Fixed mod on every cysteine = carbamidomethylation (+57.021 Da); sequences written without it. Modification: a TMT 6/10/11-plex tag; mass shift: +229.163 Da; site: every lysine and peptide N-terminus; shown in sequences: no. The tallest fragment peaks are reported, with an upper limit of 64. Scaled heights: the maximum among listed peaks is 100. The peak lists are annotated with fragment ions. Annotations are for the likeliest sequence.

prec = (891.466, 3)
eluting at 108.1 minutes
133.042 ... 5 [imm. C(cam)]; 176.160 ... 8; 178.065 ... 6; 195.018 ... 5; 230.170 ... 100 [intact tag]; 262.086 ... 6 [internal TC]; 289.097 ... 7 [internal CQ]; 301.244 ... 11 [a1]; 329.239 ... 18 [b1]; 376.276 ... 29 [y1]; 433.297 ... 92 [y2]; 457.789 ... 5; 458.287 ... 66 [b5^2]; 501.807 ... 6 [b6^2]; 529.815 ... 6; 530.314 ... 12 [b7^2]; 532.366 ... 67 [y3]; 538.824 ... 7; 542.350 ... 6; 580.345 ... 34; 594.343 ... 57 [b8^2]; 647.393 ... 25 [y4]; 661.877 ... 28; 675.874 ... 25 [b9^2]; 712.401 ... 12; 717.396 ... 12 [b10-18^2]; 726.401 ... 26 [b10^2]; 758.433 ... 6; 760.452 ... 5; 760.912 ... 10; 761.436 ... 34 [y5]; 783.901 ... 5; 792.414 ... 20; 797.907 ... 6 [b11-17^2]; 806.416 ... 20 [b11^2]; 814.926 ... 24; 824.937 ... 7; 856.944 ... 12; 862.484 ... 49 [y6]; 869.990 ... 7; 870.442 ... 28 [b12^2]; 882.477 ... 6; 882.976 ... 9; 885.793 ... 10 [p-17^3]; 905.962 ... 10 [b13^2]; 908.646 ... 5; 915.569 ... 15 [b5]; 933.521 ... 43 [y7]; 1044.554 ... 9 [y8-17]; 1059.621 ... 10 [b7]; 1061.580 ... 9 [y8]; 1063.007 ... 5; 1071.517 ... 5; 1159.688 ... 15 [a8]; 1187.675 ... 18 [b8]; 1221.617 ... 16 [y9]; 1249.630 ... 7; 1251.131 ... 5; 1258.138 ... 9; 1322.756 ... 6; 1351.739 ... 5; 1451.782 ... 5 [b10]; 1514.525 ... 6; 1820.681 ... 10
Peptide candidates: {"VGKGDSGQYTCQATNDVGK": 0.99}
Mods: only the fixed ones
Elemental formula: C104[13C]12H189N28[15N]3O38S
Matched intensity: 75%

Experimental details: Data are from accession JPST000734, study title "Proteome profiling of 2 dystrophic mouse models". This one is from Mus musculus. Experimental condition: strain: C57BL/6 background; material: tibialis anterior muscle; health: mixed: healthy and Duchenne muscular dystrophy models; time: 16 weeks of age; multiplexed genotypes: wild type, mdx, mdx52 (3 mice each). Peptides were generated by digestion with trypsin. Mass spectrometer Q Exactive, fragmentation HCD.